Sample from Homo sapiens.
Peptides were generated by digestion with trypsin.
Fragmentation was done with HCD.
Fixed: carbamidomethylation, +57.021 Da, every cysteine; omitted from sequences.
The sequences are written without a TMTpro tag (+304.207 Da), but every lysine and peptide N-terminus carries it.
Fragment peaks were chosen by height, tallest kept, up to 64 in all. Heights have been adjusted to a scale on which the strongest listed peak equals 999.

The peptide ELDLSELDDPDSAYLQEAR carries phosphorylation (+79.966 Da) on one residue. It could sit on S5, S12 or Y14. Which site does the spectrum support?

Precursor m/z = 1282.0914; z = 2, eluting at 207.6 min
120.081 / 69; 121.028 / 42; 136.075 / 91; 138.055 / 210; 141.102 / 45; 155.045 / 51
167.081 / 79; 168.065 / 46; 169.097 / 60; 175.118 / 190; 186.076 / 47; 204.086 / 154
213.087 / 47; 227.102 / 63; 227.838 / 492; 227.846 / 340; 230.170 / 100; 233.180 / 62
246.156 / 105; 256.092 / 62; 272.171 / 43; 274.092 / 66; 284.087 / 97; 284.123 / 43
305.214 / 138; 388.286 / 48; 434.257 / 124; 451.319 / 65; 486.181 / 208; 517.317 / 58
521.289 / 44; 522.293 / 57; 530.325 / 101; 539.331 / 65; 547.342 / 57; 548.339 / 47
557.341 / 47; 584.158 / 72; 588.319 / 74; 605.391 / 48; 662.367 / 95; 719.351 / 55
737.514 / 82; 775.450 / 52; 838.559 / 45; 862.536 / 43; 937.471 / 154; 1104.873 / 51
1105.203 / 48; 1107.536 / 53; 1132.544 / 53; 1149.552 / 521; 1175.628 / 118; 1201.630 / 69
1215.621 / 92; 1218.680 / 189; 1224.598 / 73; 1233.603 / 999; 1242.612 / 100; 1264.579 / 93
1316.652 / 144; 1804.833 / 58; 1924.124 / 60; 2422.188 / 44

A fit to y8 at 937.471, y10 at 1149.552 and y11 at 1264.579 is obtained with S5 and not with S12. The site that agrees with y8 at 937.471, y10 at 1149.552 and y11 at 1264.579 is S5 and not Y14. ELDLS(+79.97)ELDDPDSAYLQEAR, with S5 as the site.

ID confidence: 99%
Fragment ions:
imm. Y 136.075
y1 175.118
y2 246.156
tag ion 305.214
b1 434.257
b2 547.342
b3 662.367
b4 775.450
y8 937.471
y10 1149.552
b8-98 1201.630
y11 1264.579
b9-98 1316.652